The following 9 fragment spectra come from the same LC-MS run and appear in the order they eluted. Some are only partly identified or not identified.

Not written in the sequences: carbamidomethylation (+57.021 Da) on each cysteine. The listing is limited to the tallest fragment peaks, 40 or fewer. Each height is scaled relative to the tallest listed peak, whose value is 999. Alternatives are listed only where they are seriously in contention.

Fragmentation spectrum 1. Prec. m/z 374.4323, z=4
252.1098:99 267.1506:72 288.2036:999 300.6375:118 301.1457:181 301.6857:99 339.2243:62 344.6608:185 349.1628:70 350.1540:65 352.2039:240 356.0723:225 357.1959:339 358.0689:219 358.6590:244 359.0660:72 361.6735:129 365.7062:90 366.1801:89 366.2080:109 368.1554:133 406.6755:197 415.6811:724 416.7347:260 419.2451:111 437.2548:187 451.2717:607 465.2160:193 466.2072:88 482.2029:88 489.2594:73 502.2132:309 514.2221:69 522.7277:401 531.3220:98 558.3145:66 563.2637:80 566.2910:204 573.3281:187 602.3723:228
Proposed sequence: TEHNPHNVDYLR
Match confidence: 0.99
Measured neutral mass: 1493.700 Da | Residues whose order the peaks leave open: T1-H3, P5-H6, L11-R12
Fragment annotation:
ion	m/z
HN internal	252.1098
y(2)	288.2036
HNP internal	349.1628
b(6)^2+	358.6590
b(3)	368.1554
b(7)-H2O^2+	406.6755
b(7)^2+	415.6811
y(3)	451.2717
b(8)^2+	465.2160
HNVD internal	466.2072
b(4)	482.2029
b(9)-NH3^2+	514.2221
b(9)^2+	522.7277
y(4)	566.2910

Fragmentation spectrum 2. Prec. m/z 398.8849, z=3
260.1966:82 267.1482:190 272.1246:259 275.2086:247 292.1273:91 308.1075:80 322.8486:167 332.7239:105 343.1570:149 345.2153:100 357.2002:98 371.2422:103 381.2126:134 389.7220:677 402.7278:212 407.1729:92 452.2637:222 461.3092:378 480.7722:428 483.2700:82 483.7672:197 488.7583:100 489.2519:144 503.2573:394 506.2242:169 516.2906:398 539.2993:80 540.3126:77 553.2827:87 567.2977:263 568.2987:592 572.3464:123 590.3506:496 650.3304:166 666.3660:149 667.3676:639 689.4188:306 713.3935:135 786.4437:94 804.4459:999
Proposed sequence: YAGVDVESVKK
Match confidence: 0.99
Measured neutral mass: 1193.633 Da | Residues whose order the peaks leave open: S8-V9
Fragment annotation:
ion	m/z
GVD internal	272.1246
y(2)	275.2086
b(3)	292.1273
y(6)^2+	345.2153
y(7)^2+	402.7278
y(8)^2+	452.2637
y(4)	461.3092
y(9)^2+	480.7722
b(5)	506.2242
y(10)^2+	516.2906
y(5)-H2O	572.3464
y(5)	590.3506
y(6)	689.4188
y(7)-H2O	786.4437
y(7)	804.4459

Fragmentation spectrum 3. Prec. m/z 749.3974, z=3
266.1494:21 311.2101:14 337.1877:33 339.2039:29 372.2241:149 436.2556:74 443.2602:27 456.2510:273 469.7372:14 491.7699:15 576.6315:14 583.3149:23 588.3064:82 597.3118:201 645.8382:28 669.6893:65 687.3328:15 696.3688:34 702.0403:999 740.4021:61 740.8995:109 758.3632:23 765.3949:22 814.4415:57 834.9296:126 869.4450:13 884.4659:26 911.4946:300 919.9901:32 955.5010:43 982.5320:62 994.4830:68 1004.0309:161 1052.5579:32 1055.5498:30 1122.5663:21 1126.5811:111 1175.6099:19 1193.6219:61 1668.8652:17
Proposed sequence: AAPPAAVPSSGTEKAPPAAQSAAAK
Match confidence: 0.90
Measured neutral mass: 2245.170 Da | Residues whose order the peaks leave open: P8-K14, A18-K25
Fragment annotation:
ion	m/z
APP internal	266.1494
b(4)	337.1877
PAAV internal	339.2039
PPAAV internal	436.2556
y(10)^2+	456.2510
y(11)^2+	491.7699
y(22)^3+	669.6893
y(23)^3+	702.0403
b(17)^2+	765.3949
y(9)	814.4415
y(18)^2+	834.9296
y(19)^2+	884.4659
y(10)	911.4946
y(20)^2+	919.9901
y(21)^2+	955.5010
y(11)	982.5320
y(22)^2+	1004.0309
y(23)^2+	1052.5579
y(18)	1668.8652

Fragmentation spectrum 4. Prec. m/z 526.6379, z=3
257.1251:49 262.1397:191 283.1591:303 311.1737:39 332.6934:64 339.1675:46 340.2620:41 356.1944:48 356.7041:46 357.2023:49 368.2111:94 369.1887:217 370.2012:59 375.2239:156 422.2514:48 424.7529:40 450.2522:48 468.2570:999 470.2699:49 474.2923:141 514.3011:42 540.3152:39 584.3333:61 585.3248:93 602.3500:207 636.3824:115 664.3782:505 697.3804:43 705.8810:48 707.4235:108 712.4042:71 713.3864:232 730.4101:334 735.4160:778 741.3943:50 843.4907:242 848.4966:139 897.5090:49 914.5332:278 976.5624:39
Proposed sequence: RPDVPVALQQVLDK
Match confidence: 0.99
Measured neutral mass: 1576.892 Da | Residues whose order the peaks leave open: R1-D3, D13-K14
Fragment annotation:
ion	m/z
QQ internal	257.1251
y(2)	262.1397
b(5)^2+	283.1591
b(6)^2+	332.6934
QQV internal	356.1944
y(6)-H2O^2+	356.7041
b(7)^2+	368.2111
b(3)	369.1887
y(3)	375.2239
y(7)^2+	422.2514
b(8)^2+	424.7529
b(4)	468.2570
y(4)	474.2923
y(5)-NH3	585.3248
y(5)	602.3500
a(6)	636.3824
b(6)	664.3782
a(7)	707.4235
y(6)-H2O	712.4042
y(6)-NH3	713.3864
y(6)	730.4101
b(7)	735.4160
y(7)	843.4907
b(8)	848.4966
y(8)-NH3	897.5090
y(8)	914.5332
b(9)	976.5624

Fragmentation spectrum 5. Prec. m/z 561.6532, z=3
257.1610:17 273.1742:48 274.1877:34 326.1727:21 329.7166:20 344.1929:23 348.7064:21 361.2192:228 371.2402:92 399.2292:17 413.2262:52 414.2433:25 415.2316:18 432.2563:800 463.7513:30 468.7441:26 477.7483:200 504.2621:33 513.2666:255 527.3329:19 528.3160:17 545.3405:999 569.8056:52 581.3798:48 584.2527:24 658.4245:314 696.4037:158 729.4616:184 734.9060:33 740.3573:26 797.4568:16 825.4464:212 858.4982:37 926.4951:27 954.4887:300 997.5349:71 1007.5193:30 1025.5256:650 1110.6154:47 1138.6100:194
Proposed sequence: TLRPLDEEAILASVR
Match confidence: 0.99
Measured neutral mass: 1681.938 Da | Residues whose order the peaks leave open: T1-L2, P4-L5, V14-R15
Fragment annotation:
ion	m/z
y(2)-NH3	257.1610
y(5)^2+	273.1742
y(2)	274.1877
PLD internal	326.1727
y(6)^2+	329.7166
y(3)-NH3	344.1929
b(6)^2+	348.7064
y(3)	361.2192
b(3)	371.2402
b(7)^2+	413.2262
y(4)-H2O	414.2433
y(4)-NH3	415.2316
y(4)	432.2563
b(8)-H2O^2+	468.7441
b(8)^2+	477.7483
b(9)-H2O^2+	504.2621
b(9)^2+	513.2666
y(5)-H2O	527.3329
y(5)-NH3	528.3160
y(5)	545.3405
b(10)^2+	569.8056
b(5)	581.3798
PLDEE internal	584.2527
y(6)	658.4245
b(6)	696.4037
y(7)	729.4616
y(13)^2+	734.9060
a(7)	797.4568
b(7)	825.4464
y(8)	858.4982
a(8)	926.4951
b(8)	954.4887
a(9)	997.5349
b(9)-H2O	1007.5193
b(9)	1025.5256
a(10)	1110.6154
b(10)	1138.6100

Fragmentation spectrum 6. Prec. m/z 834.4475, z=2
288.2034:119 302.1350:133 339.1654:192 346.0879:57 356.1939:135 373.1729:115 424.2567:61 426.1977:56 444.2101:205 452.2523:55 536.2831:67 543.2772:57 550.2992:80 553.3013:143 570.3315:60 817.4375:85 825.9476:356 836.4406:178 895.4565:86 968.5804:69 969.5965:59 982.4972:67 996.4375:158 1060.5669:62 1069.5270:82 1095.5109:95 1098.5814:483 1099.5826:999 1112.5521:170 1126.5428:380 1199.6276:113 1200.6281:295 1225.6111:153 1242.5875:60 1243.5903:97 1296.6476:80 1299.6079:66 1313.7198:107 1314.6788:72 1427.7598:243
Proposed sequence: QLNLTPEQLEVLDR
Match confidence: 0.60
Not ruled out: another sequence or form - 0.40
Measured neutral mass: 1666.880 Da
Fragment annotation:
ion	m/z
b(3)-NH3	339.1654
b(3)	356.1939
b(4)-NH3	452.2523
b(5)-NH3	553.3013
b(5)	570.3315
precursor-NH3^2+	825.9476
y(9)	1098.5814
y(10)	1199.6276
Another precursor seems to contribute: SDVAAVGSSPDFEFLK, charge 2, m/z 834.91; its peaks: b(3) 302.1350, b(4) 373.1729, b(5) 444.2101, b(6) 543.2772, y(7) 895.4565, y(9) 1069.5270, y(10) 1126.5428, y(11) 1225.6111, y(12) 1296.6476

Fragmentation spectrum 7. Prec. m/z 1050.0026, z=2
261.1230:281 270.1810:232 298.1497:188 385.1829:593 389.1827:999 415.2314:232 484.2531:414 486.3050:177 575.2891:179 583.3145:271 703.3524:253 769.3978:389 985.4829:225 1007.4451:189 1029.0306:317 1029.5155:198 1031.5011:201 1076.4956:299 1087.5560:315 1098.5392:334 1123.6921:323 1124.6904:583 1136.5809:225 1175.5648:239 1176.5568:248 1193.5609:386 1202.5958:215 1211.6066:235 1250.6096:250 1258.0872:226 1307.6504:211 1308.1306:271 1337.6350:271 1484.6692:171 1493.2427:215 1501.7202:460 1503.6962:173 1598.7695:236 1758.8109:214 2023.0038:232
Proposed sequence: GVLACGGFSYGDVLGAGGGWAK
Match confidence: 0.90
Measured neutral mass: 2097.991 Da | Residues whose order the peaks leave open: G1-L3, G6-F8, G11-L14, G15-A16, G17-K22
Fragment annotation:
ion	m/z
b(3)	270.1810
y(6)	575.2891
y(8)	703.3524
y(12)	1087.5560
y(13)	1250.6096
y(14)	1337.6350
y(17)	1598.7695
y(18)	1758.8109

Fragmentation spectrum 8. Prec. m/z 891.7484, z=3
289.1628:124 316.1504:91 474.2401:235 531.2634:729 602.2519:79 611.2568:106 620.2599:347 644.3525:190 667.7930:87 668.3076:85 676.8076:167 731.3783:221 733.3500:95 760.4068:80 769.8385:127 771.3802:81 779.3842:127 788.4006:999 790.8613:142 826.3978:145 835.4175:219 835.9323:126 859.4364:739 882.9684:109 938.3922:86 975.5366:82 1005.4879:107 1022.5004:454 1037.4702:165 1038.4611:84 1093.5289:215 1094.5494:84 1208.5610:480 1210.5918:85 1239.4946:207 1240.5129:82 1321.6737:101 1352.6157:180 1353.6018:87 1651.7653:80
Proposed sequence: GTPTHDAEEVSDLIDAYAGSLGGQGGR
Match confidence: 0.99
Measured neutral mass: 2672.223 Da | Residues whose order the peaks leave open: G1-E9, S11-D12, G23-Q24, G25-R27
Fragment annotation:
ion	m/z
y(3)	289.1628
EVS internal	316.1504
y(5)	474.2401
y(6)	531.2634
b(12)-H2O^2+	611.2568
b(12)^2+	620.2599
y(7)	644.3525
b(13)-H2O^2+	667.7930
b(13)^2+	676.8076
y(8)	731.3783
b(14)^2+	733.3500
y(9)-NH3	771.3802
y(9)	788.4006
b(15)^2+	790.8613
y(10)	859.4364
b(9)	938.3922
y(11)-NH3	1005.4879
y(11)	1022.5004
b(10)	1037.4702
y(12)	1093.5289
y(13)	1208.5610
b(12)	1239.4946
y(14)	1321.6737
b(13)	1352.6157
b(16)	1651.7653

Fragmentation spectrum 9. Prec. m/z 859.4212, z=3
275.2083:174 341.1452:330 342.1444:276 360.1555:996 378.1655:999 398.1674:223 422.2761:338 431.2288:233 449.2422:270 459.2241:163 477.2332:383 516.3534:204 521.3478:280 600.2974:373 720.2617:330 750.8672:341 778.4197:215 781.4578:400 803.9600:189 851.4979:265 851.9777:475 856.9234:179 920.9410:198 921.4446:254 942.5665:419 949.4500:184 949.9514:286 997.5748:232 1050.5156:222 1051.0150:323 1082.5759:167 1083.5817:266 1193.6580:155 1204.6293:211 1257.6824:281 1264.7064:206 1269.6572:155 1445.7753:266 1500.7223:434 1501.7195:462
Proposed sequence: ETFVPPVKVPYPFMDNDPNEGAI
Match confidence: 0.60
Not ruled out: another sequence or form - 0.40
Measured neutral mass: 2575.242 Da
Fragment annotation:
ion	m/z
PNE internal	341.1452
b(3)-H2O	360.1555
b(3)	378.1655
PNEG internal	398.1674
PPVK internal	422.2761
a(4)	449.2422
b(4)-H2O	459.2241
b(4)	477.2332
y(6)	600.2974
PFMDND internal	720.2617
b(9)	997.5748
y(19)^2+	1050.5156
y(19)^2+ isotope	1051.0150
b(11)	1257.6824

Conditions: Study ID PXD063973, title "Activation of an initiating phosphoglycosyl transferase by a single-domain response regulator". Sampled organism(s): Myxococcus xanthus DK 1622. The protein sample was treated with trypsin for digestion. Acquisition: HCD on Orbitrap Exploris 480.